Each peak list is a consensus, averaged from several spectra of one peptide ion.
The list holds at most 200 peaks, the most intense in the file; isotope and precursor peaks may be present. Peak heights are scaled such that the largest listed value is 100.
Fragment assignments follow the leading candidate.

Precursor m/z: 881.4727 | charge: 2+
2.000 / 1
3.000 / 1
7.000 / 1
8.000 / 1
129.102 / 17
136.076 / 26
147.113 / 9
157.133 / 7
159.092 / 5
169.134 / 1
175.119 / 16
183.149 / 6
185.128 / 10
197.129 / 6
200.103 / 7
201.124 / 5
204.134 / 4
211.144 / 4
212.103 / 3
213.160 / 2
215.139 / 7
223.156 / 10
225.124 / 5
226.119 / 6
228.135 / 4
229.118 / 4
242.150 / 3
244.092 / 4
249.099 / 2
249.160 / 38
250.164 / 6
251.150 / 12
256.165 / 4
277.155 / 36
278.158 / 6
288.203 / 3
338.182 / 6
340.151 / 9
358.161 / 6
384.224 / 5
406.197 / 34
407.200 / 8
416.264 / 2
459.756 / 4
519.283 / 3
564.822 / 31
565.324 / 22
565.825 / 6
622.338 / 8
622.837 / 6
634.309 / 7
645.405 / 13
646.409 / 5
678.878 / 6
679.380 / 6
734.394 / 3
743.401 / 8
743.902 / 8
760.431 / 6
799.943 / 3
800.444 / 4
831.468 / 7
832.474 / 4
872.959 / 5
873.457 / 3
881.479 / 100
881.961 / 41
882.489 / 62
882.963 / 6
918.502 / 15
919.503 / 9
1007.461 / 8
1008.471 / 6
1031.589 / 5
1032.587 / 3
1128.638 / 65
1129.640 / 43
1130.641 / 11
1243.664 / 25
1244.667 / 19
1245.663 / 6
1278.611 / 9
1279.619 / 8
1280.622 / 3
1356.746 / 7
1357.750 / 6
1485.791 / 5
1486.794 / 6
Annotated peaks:
- 136.076: Imm-Y
- 175.119: y1
- 183.149: internal PL-CO
- 201.124: internal LS
- 211.144: internal PL
- 229.118: internal ID
- 242.150: internal QL
- 249.160: a2
- 250.164: a2 iso1
- 277.155: b2
- 278.158: b2 iso1
- 288.203: y2
- 340.151: internal EID-H2O
- 358.161: internal EID
- 406.197: b3
- 407.200: b3 iso1
- 416.264: y3
- 459.756: y8++
- 519.283: b4
- 564.822: y10++
- 565.324: y10++ iso1
- 565.825: y10++ iso2
- 622.338: y11++
- 622.837: y11++ iso1
- 634.309: b5
- 645.405: y5
- 646.409: y5 iso1
- 678.878: y12++
- 679.380: y12++ iso1
- 734.394: y13-H2O++
- 743.401: y13++
- 743.902: y13++ iso1
- 760.431: y6
- 799.943: y14++
- 800.444: y14++ iso1
- 831.468: y7
- 832.474: y7 iso1
- 872.959: precursor-NH3++
- 873.457: precursor-NH3++ iso1
- 881.479: precursor++
- 918.502: y8
- 919.503: y8 iso1
- 1031.589: y9
- 1032.587: y9 iso1
- 1128.638: y10
- 1129.640: y10 iso1
- 1130.641: y10 iso2
- 1243.664: y11
- 1244.667: y11 iso1
- 1245.663: y11 iso2
- 1356.746: y12
- 1357.750: y12 iso1
- 1485.791: y13
- 1486.794: y13 iso1
Sequence: YLEIDPLSADKTQLR, secure, 99%
PTMs: none
Chemical formula: C78H128N20O26
Theoretical neutral mass: 1760.9309 Da
Intensity explained: 72%

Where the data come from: The sample was sourced from Escherichia coli. Fragmentation method: HCD.